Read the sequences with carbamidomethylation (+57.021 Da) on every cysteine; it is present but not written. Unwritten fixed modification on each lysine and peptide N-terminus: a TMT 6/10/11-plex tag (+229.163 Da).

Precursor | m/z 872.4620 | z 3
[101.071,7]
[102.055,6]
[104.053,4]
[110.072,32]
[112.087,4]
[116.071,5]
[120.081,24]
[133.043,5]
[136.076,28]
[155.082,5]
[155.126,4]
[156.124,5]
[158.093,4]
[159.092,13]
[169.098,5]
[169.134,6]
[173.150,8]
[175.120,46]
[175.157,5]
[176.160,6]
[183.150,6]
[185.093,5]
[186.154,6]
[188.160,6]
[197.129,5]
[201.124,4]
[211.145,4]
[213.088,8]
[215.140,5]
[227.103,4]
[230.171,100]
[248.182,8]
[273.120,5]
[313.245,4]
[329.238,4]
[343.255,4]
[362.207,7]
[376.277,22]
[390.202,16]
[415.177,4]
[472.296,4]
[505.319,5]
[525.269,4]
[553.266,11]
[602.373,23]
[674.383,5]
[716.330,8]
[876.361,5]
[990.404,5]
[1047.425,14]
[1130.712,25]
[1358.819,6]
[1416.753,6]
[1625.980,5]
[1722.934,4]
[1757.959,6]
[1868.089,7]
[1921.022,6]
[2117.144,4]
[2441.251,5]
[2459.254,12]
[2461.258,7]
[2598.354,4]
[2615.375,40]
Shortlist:
  CYYCNGPILDKVVTALDR - firm
Calculated mass: 2614.3653 Da
Precursor mass error: -0.4 ppm
Matched intensity: 52%
Bond coverage: 10 of 17
Protein match: Paxillin (PXN, P49023)
Residues: 417-434
Taxon: Homo sapiens
Peaks accounted for:
230.171	intact tag
175.120	y1+
2615.375	parent+
136.076	imm(Y)
1130.712	y8+
390.202	b1+
1047.425	b6+
553.266	b2+
716.330	b3+
362.207	a1+
1358.819	y10+
1625.980	y13+
990.404	b5+
2441.251	b17+
876.361	b4+
674.383	y6+
133.043	imm(C(cam))
273.120	y2-NH3+
525.269	a2+
112.087	imm(R-NH3)
158.093	y1-NH3+

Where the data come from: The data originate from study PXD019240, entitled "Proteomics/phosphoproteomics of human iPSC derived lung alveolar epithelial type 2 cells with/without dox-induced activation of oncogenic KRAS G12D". Biological source: Homo sapiens. The sample: strain: iPSC line with NKX2-1 GFP and SFTPC tdTomato reporters; material: iPSC-derived alveolar epithelial type 2 cells; genotype: doxycycline-inducible KRAS G12D in AAVS1; extract: whole proteome; tmt mix: doxycycline vs vehicle. Digestion: trypsin. Recorded on Q Exactive HF-X. Fragment peaks have been charge-reduced to 1+ wherever their charge could be determined.